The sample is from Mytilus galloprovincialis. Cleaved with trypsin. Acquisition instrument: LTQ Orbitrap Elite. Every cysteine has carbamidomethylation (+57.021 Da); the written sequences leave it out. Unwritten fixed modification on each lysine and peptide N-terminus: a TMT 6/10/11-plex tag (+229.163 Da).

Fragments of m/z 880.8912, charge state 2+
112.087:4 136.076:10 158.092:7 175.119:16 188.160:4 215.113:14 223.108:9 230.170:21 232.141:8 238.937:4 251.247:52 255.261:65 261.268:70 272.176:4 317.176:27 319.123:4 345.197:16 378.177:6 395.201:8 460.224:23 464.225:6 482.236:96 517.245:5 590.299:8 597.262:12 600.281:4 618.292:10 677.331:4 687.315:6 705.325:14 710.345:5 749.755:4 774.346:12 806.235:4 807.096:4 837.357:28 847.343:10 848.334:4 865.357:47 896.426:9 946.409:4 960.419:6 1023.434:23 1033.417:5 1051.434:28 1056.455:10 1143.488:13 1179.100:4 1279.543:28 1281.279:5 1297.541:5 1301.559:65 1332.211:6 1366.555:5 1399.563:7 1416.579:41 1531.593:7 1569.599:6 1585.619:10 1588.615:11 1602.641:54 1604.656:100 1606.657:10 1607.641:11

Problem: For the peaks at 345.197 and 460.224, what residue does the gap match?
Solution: Gap of 115.027 observed, consistent with residue mass 115.027 for aspartate (D).

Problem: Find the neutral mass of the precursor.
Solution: (m/z − 1.00728) × 2 = 1759.768 Da.

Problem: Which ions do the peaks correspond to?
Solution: y4+ = 482.236, y11+ = 1301.559, b6+ = 865.357, y12+ = 1416.579, b9+ = 1279.543, b7+ = 1051.434, a6+ = 837.357, a7+ = 1023.434, b2+ = 460.224, cleaved tag = 230.170, y1+ = 175.119, b1+ = 345.197, y2-NH3+ = 215.113, b5+ = 705.325, y9+ = 1143.488, y5+ = 597.262, y8+ = 1056.455, b4+ = 618.292, b6-H2O+ = 847.343, imm Y = 136.076, y7+ = 896.426, y2+ = 232.141, y3+ = 395.201, a4+ = 590.299, y1-NH3+ = 158.092, y12-NH3+ = 1399.563, y4-H2O+ = 464.225, y3-NH3+ = 378.177, b5-H2O+ = 687.315, b3+ = 517.245, y6+ = 710.345, b7-H2O+ = 1033.417, imm R-NH3 = 112.087, b4-H2O+ = 600.281, a5+ = 677.331

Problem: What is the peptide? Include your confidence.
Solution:
- DDGTSCWLDSYGR [0.99]

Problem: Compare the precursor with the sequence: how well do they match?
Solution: m/z calculated: 880.8910. Resulting error: +0.2 ppm.

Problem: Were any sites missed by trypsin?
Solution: Missed cleavages: none.